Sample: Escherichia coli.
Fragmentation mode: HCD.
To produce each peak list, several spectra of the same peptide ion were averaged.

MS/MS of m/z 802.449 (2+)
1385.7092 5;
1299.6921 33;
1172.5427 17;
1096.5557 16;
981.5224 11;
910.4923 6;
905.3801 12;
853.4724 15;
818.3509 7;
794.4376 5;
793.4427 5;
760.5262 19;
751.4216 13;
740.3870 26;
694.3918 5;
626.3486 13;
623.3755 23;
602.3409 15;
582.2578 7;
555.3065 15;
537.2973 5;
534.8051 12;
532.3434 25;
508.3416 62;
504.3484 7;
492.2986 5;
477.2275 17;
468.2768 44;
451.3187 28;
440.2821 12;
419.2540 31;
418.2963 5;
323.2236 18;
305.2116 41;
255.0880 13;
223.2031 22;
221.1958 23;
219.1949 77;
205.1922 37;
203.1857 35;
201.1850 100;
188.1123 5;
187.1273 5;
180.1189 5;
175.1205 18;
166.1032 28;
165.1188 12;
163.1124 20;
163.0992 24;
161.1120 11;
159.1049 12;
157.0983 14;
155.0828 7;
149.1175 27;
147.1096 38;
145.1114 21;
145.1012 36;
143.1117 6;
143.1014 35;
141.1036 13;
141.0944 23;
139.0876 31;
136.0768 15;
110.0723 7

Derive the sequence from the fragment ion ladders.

The 2+ precursor at m/z 802.449 corresponds to a neutral mass of 1602.883 Da.

y series, C-terminal end first, starting from the mass of water plus a proton (19.018):
y1 451.3187: +432.3009 = K(+304.21)
y2 508.3416: +57.0229 = G
y3 623.3755: +115.0339 = a gap consistent with D
y? 751.4216: +128.0461 = possibly Q, or A + G (order not shown)
From the last y ion up to MH+: 852.47 = an unresolved gap

Take a proton (1.007) as the start and read the b series from the N-terminus:
b1 468.2768: +467.2695 = Y with the terminal +304.21
b2 555.3065: +87.0297 = S
b3 626.3486: +71.0421 = A
b4 740.3870: +114.0384 = N
b5 853.4724: +113.0854 = L/I
b6 910.4923: +57.0199 = G
b7 981.5224: +71.0301 = A
b8 1096.5557: +115.0333 = a gap consistent with D
What is left from the last b ion to MH+ less water: 489.32 = possibly G + K(+304.21) (order not shown)

So far the sequence reads (+304.21)-YSANLGA[gap 115.0333]GK(+304.21), with masses in place of the unread parts. Any L could be I.

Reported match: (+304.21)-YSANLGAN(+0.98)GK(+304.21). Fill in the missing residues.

N(+0.98) weighs 115.027, for the gap of 115.0333.
Calculated mass 1602.883 Da; observed 1602.883 Da.

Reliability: 99%
Fragment assignments: 508.3416 (y2) | 468.2768 (b1) | 305.2116 (tag ion) | 451.3187 (y1) | 740.3870 (b4) | 623.3755 (y3) | 1096.5557 (b8) | 555.3065 (b2) | 136.0768 (immonium Y) | 853.4724 (b5) | 751.4216 (y5) | 626.3486 (b3) | 440.2821 (a1) | 981.5224 (b7) | 910.4923 (b6) | 537.2973 (b2-18) | 694.3918 (y4) | 793.4427 (prec-18^2)